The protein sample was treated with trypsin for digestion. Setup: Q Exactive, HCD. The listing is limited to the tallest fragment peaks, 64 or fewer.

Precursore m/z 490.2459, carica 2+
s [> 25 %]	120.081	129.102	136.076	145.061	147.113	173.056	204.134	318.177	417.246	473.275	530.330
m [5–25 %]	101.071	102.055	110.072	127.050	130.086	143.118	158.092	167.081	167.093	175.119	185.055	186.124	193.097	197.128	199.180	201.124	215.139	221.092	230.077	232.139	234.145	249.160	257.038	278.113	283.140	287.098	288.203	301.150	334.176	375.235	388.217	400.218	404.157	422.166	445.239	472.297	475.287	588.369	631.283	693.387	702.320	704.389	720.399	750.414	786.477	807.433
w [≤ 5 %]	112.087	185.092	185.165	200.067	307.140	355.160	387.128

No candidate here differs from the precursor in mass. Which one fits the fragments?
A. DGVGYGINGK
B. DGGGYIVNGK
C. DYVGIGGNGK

It is B, DGGGYIVNGK. How many b and y ions does each candidate match? 5 for A, 11 for B and 3 for C.

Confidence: secure, 99%
Marked peaks: 129.102 y1-H2O, 130.086 y1-NH3, 136.076 Y immonium, 145.061 a2, 147.113 y1, 173.056 b2, 186.124 y2-H2O, 193.097 internal GY-CO, 204.134 y2, 221.092 internal GY, 230.077 b3, 278.113 internal GGY, 287.098 b4, 301.150 y3-NH3, 318.177 y3, 334.176 internal GYI, 400.218 y4-NH3, 417.246 y4, 530.330 y5, 693.387 y6, 750.414 y7, 807.433 y8